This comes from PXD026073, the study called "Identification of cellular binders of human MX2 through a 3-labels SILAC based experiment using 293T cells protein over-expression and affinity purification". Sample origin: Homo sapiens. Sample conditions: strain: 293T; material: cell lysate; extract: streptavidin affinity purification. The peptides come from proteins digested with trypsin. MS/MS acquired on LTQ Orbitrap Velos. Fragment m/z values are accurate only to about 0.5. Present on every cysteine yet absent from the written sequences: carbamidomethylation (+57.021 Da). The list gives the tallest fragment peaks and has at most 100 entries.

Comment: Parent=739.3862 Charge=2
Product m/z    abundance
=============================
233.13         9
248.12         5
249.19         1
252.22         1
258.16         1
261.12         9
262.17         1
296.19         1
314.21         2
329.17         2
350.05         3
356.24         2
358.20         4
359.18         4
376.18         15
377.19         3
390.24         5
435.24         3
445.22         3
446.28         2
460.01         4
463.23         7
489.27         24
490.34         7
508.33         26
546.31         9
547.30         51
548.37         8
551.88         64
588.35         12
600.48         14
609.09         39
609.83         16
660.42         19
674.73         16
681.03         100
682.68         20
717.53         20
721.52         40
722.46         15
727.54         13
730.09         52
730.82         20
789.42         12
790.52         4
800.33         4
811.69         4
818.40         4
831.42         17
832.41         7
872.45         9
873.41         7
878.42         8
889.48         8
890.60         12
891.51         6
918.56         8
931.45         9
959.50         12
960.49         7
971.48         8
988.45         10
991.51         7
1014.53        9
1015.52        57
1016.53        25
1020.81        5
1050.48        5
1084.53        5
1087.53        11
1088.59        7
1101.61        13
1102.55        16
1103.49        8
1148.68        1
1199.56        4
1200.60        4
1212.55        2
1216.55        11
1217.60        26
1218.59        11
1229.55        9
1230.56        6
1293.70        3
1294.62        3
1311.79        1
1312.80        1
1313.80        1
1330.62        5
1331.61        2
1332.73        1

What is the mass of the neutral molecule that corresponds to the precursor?
1476.758 Da. Working: subtract the proton mass 1.00728 from the m/z, then multiply by 2.

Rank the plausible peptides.
IFDSPEELPK[Label:13C(6)15N(2)]ER[Label:13C(6)15N(4)]
Conf.: 99%

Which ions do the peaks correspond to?
- 314.21: y(2)
- 547.30: y(4)
- 660.42: y(5)
- 789.42: y(6)
- 918.56: y(7)
- 1015.52: y(8)
- 508.33: y(8)(2+)
- 1102.55: y(9)
- 551.88: y(9)(2+)
- 1217.60: y(10)
- 609.09: y(10)(2+)
- 261.12: b(2)
- 376.18: b(3)
- 463.23: b(4)
- 818.40: b(7)
- 931.45: b(8)
- 1293.70: b(11)
- 1084.53: y(9)-H2O
- 1199.56: y(10)-H2O
- 600.48: y(10)-H2O(2+)
- 358.20: b(3)-H2O
- 445.22: b(4)-H2O
- 800.33: b(7)-H2O
- 233.13: a(2)
- 435.24: a(4)
- 730.09: parent-H2O(2+)
- 377.19: b(3)+i
- 548.37: y(4)+i
- 790.52: y(6)+i
- 1016.53: y(8)+i
- 1103.49: y(9)+i
- 1218.59: y(10)+i
- 1294.62: b(11)+i

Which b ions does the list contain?
b2, b3, b4, b7, b8 and b11.

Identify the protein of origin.
Nuclear pore complex protein Nup214 (NUP214, P35658), residues 27 to 38.

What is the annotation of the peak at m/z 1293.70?
At m/z 1293.70 the ion is b(11), which denotes the first 11 residues (IFDSPEELPKE), charge 1+.